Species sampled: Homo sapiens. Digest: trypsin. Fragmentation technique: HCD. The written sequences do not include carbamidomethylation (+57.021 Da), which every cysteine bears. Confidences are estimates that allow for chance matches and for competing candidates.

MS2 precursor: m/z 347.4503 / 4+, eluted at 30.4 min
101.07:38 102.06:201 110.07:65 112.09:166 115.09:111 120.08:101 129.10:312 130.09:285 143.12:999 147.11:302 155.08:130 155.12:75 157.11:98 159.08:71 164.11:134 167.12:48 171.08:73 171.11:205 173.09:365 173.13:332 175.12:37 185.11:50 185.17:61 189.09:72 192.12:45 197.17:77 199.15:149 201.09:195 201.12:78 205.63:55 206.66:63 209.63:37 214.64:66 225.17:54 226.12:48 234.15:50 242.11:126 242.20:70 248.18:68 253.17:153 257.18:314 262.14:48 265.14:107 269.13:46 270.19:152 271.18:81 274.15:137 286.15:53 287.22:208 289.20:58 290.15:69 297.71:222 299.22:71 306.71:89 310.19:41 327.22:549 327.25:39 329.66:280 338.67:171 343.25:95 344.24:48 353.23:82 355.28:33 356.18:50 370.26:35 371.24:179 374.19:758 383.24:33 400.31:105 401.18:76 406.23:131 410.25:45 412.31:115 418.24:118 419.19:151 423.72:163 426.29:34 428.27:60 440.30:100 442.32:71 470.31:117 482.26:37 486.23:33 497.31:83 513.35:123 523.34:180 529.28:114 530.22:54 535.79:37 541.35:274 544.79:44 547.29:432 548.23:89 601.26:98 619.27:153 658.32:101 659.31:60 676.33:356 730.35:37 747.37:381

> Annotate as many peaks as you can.
* 147.11 = y1 +K
* 262.14 = y2 +D
* 418.24 = y3 +R
* 209.63 = y3^2
* 547.29 = y4 +E
* 274.15 = y4^2
* 676.33 = y5 +E
* 338.67 = y5^2
* 747.37 = y6 +A
* 374.19 = y6^2
* 423.72 = y7^2 +V
* 406.23 = y10^3 +RLT
* 171.11 = b2 +GI
* 327.22 = b3 +R
* 164.11 = b3^2
* 440.30 = b4 +L
* 541.35 = b5 +T
* 271.18 = b5^2
* 129.10 = y1-H2O
* 130.09 = y1-NH3
* 529.28 = y4-H2O
* 265.14 = y4-H2O^2
* 658.32 = y5-H2O
* 329.66 = y5-H2O^2
* 730.35 = y6-NH3
* 310.19 = b3-NH3
* 523.34 = b5-H2O
* 143.12 = a2
* 299.22 = a3
* 412.31 = a4
* 513.35 = a5
* 173.09 = internal AE-CO
* 173.13 = internal TV-CO
* 201.09 = internal AE
* 201.12 = internal TV
* 242.20 = internal IR-CO
* 270.19 = internal IR
* 286.15 = internal ER
* 353.23 = internal RLT-H2O
* 371.24 = internal RLT
* 470.31 = internal RLTV
* 486.23 = internal AEER
* 530.22 = internal EERD
* 102.06 = imm E
* 112.09 = imm R-NH3

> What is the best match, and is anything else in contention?
GIRLTVAEERDK, 99%

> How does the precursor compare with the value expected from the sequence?
A theoretical m/z of 347.4479 puts the error at +6.8 ppm.

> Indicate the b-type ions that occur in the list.
b2, b3, b4 and b5.

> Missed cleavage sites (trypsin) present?
Cleavage did not occur after R3 and R10; the total is 2.